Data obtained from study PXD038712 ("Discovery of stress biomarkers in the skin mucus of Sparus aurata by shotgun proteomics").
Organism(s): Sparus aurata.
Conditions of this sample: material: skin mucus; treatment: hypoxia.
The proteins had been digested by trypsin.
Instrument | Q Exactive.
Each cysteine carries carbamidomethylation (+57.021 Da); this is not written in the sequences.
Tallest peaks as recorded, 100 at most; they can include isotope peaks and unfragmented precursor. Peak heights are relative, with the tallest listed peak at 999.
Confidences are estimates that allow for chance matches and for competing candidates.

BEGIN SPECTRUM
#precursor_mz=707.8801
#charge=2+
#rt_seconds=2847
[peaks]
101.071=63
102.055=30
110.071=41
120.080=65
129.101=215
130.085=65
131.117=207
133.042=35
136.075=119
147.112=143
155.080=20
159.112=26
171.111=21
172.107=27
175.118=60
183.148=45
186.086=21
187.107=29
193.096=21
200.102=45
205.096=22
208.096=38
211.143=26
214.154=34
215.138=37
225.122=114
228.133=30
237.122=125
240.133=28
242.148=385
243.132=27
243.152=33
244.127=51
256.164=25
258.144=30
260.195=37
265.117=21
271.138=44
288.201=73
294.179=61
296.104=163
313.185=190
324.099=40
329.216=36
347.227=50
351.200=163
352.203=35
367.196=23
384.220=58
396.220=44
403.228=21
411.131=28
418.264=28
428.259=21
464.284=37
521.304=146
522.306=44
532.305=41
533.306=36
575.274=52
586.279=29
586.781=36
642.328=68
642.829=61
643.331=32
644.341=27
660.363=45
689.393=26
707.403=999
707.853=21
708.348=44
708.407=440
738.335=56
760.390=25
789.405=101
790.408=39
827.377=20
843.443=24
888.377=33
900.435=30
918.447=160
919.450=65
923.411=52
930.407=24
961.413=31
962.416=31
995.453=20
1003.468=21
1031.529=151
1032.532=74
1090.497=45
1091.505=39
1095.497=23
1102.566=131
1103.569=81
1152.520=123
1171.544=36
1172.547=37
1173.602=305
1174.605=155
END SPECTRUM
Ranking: {"IQAALEEQNASLK": "99%"}
Modified residues: none
Formula: C60H103N17O22
Monoisotopic mass: 1413.7464 Da
Error: -0.5 ppm
Matched intensity: 41%
Backbone bonds with an ion: 11 of 12
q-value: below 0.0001
Protein match: Uveal autoantigen with coiled-coil domains and ankyrin repeats (UACA, A0A671TN14)
Species: Sparus aurata
Measured neutral mass: 1413.746 Da
Marked peaks:
m/z 147.112: y1
m/z 260.195: y2
m/z 347.227: y3
m/z 418.264: y4
m/z 532.305: y5
m/z 660.363: y6
m/z 789.405: y7
m/z 918.447: y8
m/z 1031.529: y9
m/z 1102.566: y10
m/z 1173.602: y11
m/z 242.148: b2
m/z 313.185: b3
m/z 384.220: b4
m/z 129.101: y1-H2O
m/z 130.085: y1-NH3
m/z 329.216: y3-H2O
m/z 900.435: y8-H2O
m/z 642.328: y12-H2O(2+)
m/z 225.122: b2-NH3
m/z 367.196: b4-NH3
m/z 214.154: a2
m/z 256.164: int. AAL
m/z 271.138: int. QAA
m/z 101.071: imm Q
m/z 102.055: imm E
m/z 243.152: b2 13C
m/z 642.829: y12-H2O(2+) 13C
m/z 643.331: y12-H2O(2+) 13C2
m/z 790.408: y7 13C
m/z 919.450: y8 13C
m/z 1032.532: y9 13C
m/z 1103.569: y10 13C
m/z 1174.605: y11 13C
Looks chimeric with: CYSCGGFGHIQK [z=2] - b2 324.099, b3 411.131, y8 843.443, y9 1003.468, y10 1090.497